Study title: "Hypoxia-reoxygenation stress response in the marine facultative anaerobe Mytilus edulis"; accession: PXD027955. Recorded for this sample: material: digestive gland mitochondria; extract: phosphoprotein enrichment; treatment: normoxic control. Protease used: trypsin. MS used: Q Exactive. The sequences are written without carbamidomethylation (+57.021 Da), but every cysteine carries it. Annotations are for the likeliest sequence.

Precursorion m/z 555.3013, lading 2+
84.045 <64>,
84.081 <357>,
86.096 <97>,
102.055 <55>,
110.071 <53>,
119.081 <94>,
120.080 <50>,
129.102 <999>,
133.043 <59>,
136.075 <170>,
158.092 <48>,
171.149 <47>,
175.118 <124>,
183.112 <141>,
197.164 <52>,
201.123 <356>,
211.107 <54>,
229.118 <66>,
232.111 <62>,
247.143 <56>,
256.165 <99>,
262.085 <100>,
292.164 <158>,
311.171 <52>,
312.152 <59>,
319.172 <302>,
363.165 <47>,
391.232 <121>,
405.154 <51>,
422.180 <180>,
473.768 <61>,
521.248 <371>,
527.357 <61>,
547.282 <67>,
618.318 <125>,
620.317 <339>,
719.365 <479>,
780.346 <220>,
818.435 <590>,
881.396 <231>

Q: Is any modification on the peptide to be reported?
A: No, none to report.

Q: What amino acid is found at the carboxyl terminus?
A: It is arginine (R).

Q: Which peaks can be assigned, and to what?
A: K-17 immonium = 84.081, L/I immonium = 86.096, Y immonium = 136.075, y1-17 = 158.092, y1 = 175.118, b2 = 292.164, y3 = 319.172, b3 = 391.232, y9(2+) = 473.768, y5 = 547.282, y6 = 618.318, y7 = 719.365, y8 = 818.435

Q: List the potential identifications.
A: YKVTALDGSR
How sure: near certain
Probable co-eluting peptide: EVTCVVCSR [z=2] - b2 = 229.118, y3 = 422.180, y4 = 521.248, y5 = 620.317, y6 = 780.346, y7 = 881.396